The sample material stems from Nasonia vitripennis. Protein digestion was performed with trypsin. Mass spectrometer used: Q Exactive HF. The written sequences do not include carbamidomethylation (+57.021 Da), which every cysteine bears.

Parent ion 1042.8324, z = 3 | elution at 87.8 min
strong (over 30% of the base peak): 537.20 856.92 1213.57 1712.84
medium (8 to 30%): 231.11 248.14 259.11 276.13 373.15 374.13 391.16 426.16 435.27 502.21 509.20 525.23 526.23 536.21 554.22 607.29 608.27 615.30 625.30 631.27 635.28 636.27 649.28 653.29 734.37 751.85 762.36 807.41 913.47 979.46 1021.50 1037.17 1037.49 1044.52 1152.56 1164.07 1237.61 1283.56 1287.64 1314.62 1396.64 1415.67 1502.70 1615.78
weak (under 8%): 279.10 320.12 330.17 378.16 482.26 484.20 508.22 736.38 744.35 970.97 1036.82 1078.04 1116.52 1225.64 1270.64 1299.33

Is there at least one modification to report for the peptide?
No modifications to list.

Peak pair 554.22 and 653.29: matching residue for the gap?
The step is 99.07; valine (V) has residue mass 99.07 and matches it.

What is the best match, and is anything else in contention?
QFDYVFGDLTDIPISTTPHGDAWDFIR
How sure: 0.99

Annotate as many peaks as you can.
248.14 a(2), 259.11 b(2)-NH3, 276.13 b(2), 279.10 internal DY, 320.12 internal FGD, 330.17 internal DLT, 373.15 b(3)-H2O, 374.13 b(3)-NH3, 378.16 internal DYV, 391.16 b(3), 426.16 internal FDY, 435.27 y(3), 525.23 internal FDYV, 526.23 a(4), 536.21 b(4)-H2O, 537.20 b(4)-NH3, 554.22 b(4), 607.29 y(10)++, 625.30 a(5), 635.28 b(5)-H2O, 636.27 b(5)-NH3, 653.29 b(5), 736.38 y(5), 751.85 y(13)++, 807.41 y(6), 856.92 y(15)++, 913.47 y(16)++, 970.97 y(17)++, 979.46 y(8), 1021.50 y(18)++, 1036.82 precursor-H2O+++, 1078.04 y(19)++, 1116.52 y(9), 1164.07 y(21)++, 1213.57 y(10), 1237.61 y(22)++, 1283.56 b(11)-H2O, 1314.62 y(11), 1396.64 b(12)-H2O, 1415.67 y(12), 1502.70 y(13), 1615.78 y(14), 1712.84 y(15)